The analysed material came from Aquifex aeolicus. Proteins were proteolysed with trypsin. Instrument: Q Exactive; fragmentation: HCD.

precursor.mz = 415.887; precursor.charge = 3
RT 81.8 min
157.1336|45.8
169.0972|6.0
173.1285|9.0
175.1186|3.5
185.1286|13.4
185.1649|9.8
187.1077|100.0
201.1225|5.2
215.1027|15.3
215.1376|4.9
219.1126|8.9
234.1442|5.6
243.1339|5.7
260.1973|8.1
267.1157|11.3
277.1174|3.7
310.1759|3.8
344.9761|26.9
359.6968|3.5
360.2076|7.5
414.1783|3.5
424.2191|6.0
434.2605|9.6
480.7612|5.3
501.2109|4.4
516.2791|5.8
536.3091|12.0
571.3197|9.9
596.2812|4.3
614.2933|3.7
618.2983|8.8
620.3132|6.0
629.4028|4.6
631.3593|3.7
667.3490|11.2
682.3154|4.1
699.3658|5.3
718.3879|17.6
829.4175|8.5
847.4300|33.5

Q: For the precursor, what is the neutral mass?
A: The m/z less the proton mass (1.00728), all multiplied by 3, is 1244.639 Da.

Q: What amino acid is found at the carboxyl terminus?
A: K, that is, lysine.

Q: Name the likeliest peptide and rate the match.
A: {"DVAIEFHSLSK": "firm, 99%"}

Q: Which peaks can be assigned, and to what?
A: 234.1442 y2, 434.2605 y4, 571.3197 y5, 718.3879 y6, 359.6968 y6 2+, 847.4300 y7, 424.2191 y7 2+, 480.7612 y8 2+, 516.2791 y9 2+, 215.1027 b2, 829.4175 y7-H2O, 187.1077 a2, 157.1336 int AI-CO, 173.1285 int SL-CO, 185.1286 int AI, 201.1225 int SL, 215.1376 int IE-CO, 243.1339 int IE, 277.1174 int EF, 414.1783 int EFH, 501.2109 int EFHS

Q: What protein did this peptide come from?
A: LL-diaminopimelate aminotransferase (dapL, O66630), residues 229 to 239.

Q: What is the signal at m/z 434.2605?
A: The signal at m/z 434.2605 is annotated y4: the last 4 residues (SLSK), charge 1+.

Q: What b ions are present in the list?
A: b2.